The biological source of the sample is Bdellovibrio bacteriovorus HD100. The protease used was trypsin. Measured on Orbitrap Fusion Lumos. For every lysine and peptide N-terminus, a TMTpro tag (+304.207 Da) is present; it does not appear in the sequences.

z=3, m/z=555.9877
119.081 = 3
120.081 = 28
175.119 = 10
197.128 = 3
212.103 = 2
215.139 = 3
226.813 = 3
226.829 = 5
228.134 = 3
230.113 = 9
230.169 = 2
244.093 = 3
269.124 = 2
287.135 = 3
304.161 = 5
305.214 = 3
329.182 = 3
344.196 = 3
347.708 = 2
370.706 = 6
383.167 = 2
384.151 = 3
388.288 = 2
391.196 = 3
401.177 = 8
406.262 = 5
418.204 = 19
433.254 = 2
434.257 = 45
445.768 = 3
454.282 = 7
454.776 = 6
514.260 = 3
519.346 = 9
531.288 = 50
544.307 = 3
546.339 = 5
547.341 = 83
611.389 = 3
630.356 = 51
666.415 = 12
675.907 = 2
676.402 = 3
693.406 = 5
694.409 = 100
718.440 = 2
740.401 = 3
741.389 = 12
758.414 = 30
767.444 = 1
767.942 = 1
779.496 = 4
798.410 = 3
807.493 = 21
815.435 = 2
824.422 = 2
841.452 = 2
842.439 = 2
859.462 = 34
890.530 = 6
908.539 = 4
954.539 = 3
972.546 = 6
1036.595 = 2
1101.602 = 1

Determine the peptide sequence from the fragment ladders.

The precursor m/z of 555.9877 at charge 3+ translates to a neutral mass of 1664.941 Da.

The y series is read from the C-terminus and starts from water plus a proton (19.018):
y1 175.119: +156.101 = R
y2 304.161: +129.042 = E
y3 418.204: +114.043 = N
y4 531.288: +113.084 = L/I
y5 630.356: +99.068 = V
y6 758.414: +128.058 = Q
y7 859.462: +101.048 = T
y8 972.546: +113.084 = L/I
Mass difference, last y ion to MH+: 693.40 = residues not identified by this step

b ladder, read from the N-terminal end, beginning with a proton (1.007):
b1 434.257: +433.250 = E with the terminal +304.21
b2 547.341: +113.084 = L/I
b3 694.409: +147.068 = F
b4 807.493: +113.084 = L/I
b5 908.539: +101.046 = T
b6 1036.595: +128.056 = Q

Sequence matched: EIFLTQVINER (theoretical mass 1664.942 Da). The masses do not tell L from I, so that choice is not read from the ladders.

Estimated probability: 99%
Peaks accounted for:
m/z 120.081: immonium F
m/z 175.119: y1
m/z 197.128: LT-18 internal
m/z 212.103: TQ-18 internal
m/z 215.139: LT internal
m/z 228.134: QV internal
m/z 230.113: TQ internal
m/z 244.093: NE internal
m/z 287.135: y2-17
m/z 304.161: y2
m/z 305.214: tag ion
m/z 329.182: TQV internal
m/z 370.706: y6-18(2+)
m/z 401.177: y3-17
m/z 406.262: a1
m/z 418.204: y3
m/z 434.257: b1
m/z 514.260: y4-17
m/z 519.346: a2
m/z 531.288: y4
m/z 547.341: b2
m/z 630.356: y5
m/z 666.415: a3
m/z 676.402: b3-18
m/z 694.409: b3
m/z 740.401: y6-18
m/z 741.389: y6-17
m/z 758.414: y6
m/z 779.496: a4
m/z 807.493: b4
m/z 841.452: y7-18
m/z 842.439: y7-17
m/z 859.462: y7
m/z 890.530: b5-18
m/z 908.539: b5
m/z 954.539: y8-18
m/z 972.546: y8
m/z 1036.595: b6
m/z 1101.602: y9-18